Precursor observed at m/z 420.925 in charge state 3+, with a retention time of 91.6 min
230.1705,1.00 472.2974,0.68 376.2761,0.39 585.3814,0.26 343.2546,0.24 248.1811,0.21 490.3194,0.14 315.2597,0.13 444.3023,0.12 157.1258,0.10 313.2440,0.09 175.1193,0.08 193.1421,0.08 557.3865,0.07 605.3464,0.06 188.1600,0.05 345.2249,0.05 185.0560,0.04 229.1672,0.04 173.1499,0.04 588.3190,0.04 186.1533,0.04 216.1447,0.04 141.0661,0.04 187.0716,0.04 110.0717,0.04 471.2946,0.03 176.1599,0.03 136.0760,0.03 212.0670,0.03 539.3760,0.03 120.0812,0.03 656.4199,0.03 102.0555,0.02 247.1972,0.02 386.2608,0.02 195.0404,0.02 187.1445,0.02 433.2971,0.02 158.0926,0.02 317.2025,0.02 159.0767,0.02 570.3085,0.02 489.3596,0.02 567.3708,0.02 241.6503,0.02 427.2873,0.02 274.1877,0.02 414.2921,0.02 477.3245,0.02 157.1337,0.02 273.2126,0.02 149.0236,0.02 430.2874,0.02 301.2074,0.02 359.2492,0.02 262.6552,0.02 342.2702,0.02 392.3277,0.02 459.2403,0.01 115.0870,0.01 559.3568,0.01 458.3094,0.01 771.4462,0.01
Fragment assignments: y1 +K(tmt) = 376.28; y2 +N = 490.32; y3 +D = 605.35; b1 +(tmt)-I = 343.25; b2 +E = 472.30; b3 +L = 585.38; b4 +A = 656.42; b5 +D = 771.45; y1-NH3 = 359.25; y3-NH3 = 588.32; b3-H2O = 567.37; a1 = 315.26; a2 = 444.30; a3 = 557.39; internal AD-CO = 159.08; internal AD = 187.07; E immonium = 102.06; intact tag = 230.17
Leading candidate: (tmt)-IELADNK(tmt)
Est. probability: 0.98
Not ruled out: none in contention
Molecular formula: C50[13C]8H99N11[15N]2O17
Intensity explained: 67%
Bond coverage: 6 of 6
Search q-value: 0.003
Neutral mass: 1259.753 Da
Residues whose order the peaks leave open: none

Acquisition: The sample was sourced from Emiliania huxleyi. Digestion was done with trypsin. Peptides were fragmented with HCD and the spectra were recorded on Q Exactive HF.